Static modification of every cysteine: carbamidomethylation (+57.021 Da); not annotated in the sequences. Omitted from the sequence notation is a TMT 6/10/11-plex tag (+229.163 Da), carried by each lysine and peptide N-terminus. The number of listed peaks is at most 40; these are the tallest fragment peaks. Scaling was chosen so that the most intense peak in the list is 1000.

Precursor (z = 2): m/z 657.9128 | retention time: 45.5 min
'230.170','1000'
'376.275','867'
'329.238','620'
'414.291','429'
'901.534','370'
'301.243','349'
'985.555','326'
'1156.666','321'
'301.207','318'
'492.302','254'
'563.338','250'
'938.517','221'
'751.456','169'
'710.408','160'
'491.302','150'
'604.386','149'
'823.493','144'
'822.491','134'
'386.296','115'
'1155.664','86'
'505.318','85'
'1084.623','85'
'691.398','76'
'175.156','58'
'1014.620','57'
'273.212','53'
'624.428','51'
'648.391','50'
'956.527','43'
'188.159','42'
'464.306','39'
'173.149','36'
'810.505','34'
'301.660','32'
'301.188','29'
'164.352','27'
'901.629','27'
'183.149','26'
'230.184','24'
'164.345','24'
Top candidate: ALPLWEK
ID confidence: confident, 99%
Close rivals: none found
PTMs: only the fixed ones | Explained intensity: 47%
Ions assigned: intact tag 230.170, y1 376.275, b2 414.291, y5 901.534, b1 301.207, a2 386.296, y2 505.318, y3 691.398, y6 1014.620, a1 273.212, b4 624.428, b5 810.505
Another precursor seems to contribute: VYAFLDK [z=2] - y2 491.302, b2 492.302, b3 563.338, y3 604.386, b4 710.408, y4 751.456, y5 822.491, b5 823.493, b6 938.517, y6 985.555

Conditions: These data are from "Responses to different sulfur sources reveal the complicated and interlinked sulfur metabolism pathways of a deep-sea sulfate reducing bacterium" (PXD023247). organism=Oceanidesulfovibrio marinus. Recorded for this sample: run type: fraction series; strain: CS1; material: cells. Proteolysis was carried out with trypsin. Acquired on Q Exactive Plus with HCD.